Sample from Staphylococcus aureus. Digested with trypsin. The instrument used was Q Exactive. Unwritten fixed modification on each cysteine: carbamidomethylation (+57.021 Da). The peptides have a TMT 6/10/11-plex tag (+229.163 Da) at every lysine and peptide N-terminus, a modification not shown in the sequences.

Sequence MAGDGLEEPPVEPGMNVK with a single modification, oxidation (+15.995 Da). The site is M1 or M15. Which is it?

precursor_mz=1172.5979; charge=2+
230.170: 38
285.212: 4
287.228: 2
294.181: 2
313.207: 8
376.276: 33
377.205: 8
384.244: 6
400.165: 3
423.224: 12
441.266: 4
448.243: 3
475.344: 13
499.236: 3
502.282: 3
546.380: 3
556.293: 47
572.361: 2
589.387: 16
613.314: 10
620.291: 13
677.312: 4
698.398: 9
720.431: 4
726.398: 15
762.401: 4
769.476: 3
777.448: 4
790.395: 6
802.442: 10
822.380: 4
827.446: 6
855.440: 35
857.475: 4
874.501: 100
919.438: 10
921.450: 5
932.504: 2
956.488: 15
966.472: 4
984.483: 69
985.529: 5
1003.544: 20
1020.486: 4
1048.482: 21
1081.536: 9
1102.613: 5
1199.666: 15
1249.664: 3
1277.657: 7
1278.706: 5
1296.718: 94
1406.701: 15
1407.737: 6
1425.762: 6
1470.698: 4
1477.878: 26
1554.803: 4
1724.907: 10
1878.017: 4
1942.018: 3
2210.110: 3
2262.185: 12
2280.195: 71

The peptide is M(ox)AGDGLEEPPVEPGMNVK, with the modification on M1. It is M1, and not M15, that fits y(6) at 874.501, b(8) at 1048.482 and y(10) at 1296.718.

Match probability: 99%
Fragment annotation: y(1) = 376.276, y(2) = 475.344, y(3) = 589.387, y(4) = 720.431, y(5) = 777.448, y(6) = 874.501, y(7) = 1003.544, y(8) = 1102.613, y(9) = 1199.666, y(10) = 1296.718, y(11) = 1425.762, y(12) = 1554.803, y(14) = 1724.907, b(1) = 377.205, b(2) = 448.243, b(4) = 620.291, b(5) = 677.312, b(6) = 790.395, b(7) = 919.438, b(8) = 1048.482, b(12) = 1470.698, y(3)-NH3 = 572.361, y(6)-NH3 = 857.475, y(7)-H2O = 985.529, y(10)-H2O = 1278.706, y(11)-H2O = 1407.737, b(2)-CH4SO = 384.244, b(3)-CH4SO = 441.266, b(4)-CH4SO = 556.293, b(5)-CH4SO = 613.314, b(6)-CH4SO = 726.398, b(7)-CH4SO = 855.440, b(8)-CH4SO = 984.483, b(9)-CH4SO = 1081.536, b(11)-CH4SO = 1277.657, b(12)-CH4SO = 1406.701, a(6) = 762.401, a(8) = 1020.486, internal-PPV = 294.181, internal-PGMN = 400.165, internal-EPPV = 423.224, internal-PGMNV = 499.236, tag ion = 230.170